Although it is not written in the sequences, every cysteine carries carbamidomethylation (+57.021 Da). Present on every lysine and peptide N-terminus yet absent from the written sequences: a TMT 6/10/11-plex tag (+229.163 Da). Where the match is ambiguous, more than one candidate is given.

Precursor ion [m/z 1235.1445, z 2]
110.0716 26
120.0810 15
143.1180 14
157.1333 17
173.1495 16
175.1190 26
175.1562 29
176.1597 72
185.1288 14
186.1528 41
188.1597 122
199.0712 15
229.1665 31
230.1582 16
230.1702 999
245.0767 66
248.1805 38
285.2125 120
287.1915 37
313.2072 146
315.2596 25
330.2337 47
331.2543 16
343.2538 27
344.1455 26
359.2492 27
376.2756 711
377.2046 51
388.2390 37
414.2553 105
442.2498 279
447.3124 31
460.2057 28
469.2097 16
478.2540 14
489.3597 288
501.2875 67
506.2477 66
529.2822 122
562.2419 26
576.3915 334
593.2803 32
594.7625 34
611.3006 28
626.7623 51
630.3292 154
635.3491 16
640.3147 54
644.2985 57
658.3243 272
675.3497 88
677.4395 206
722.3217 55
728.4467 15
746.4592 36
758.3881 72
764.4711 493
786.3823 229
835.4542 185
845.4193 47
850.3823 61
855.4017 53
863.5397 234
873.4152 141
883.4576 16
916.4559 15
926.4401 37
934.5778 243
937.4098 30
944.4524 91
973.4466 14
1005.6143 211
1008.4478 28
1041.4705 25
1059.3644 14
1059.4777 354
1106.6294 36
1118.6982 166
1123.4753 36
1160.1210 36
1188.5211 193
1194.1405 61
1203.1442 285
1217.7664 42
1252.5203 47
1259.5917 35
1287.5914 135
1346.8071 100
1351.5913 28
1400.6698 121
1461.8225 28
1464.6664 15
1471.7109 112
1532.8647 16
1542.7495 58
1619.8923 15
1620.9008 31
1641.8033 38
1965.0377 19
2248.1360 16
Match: M(ox)ESEQSADEVLAAVSTSLK, very high
Chemical formula: C98[13C]8H179N23[15N]2O39S
Explained intensity: 73%
Bonds covered: 18 of 18
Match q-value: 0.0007
Protein: Ectonucleoside triphosphate diphosphohydrolase 1 (Entpd1, P55772)
Protein positions: 139-157
Measured neutral mass: 2468.274 Da
Residues whose order the peaks leave open: none
Identified fragments:
- 230.1702: intact tag
- 376.2756: y1+
- 764.4711: y5+
- 1059.4777: b8-CH4SO+
- 576.3915: y3+
- 489.3597: y2+
- 1203.1442: precursor-CH4SO++
- 442.2498: b2-CH4SO+
- 658.3243: b4-CH4SO+
- 934.5778: y7+
- 863.5397: y6+
- 786.3823: b5-CH4SO+
- 1005.6143: y8+
- 677.4395: y4+
- 1188.5211: b9-CH4SO+
- 1118.6982: y9+
- 873.4152: b6-CH4SO+
- 1287.5914: b10-CH4SO+
- 529.2822: b3-CH4SO+
- 1400.6698: b11-CH4SO+
- 1471.7109: b12-CH4SO+
- 1346.8071: y11+
- 944.4524: b7-CH4SO+
- 506.2477: b2+
- 850.3823: b5+
- 1542.7495: b13-CH4SO+
- 722.3217: b4+
- 377.2046: b1+
- 1252.5203: b9+
- 1217.7664: y10+
- 746.4592: y5-H2O+
- 1123.4753: b8+
- 593.2803: b3+
- 937.4098: b6+
- 1461.8225: y12+
- 1351.5913: b10+
- 1008.4478: b7+
- 359.2492: y1-NH3+
- 344.1455: internal DEV
- 1532.8647: y13+
- 1464.6664: b11+
- 1619.8923: y14+
- 478.2540: a2+

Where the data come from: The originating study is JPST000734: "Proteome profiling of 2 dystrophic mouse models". In terms of species, the sample is from Mus musculus. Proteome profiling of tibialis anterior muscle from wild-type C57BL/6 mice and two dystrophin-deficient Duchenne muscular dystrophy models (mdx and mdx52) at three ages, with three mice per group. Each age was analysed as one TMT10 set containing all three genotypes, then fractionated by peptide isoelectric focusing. Sample conditions: strain: C57BL/6 background; material: tibialis anterior muscle; health: mixed: healthy and Duchenne muscular dystrophy models; time: 16 weeks of age; multiplexed genotypes: wild type, mdx, mdx52 (3 mice each); fraction: IEF fraction 16. Enzymatic digestion was performed using trypsin. Fragmentation: HCD; instrument: Q Exactive.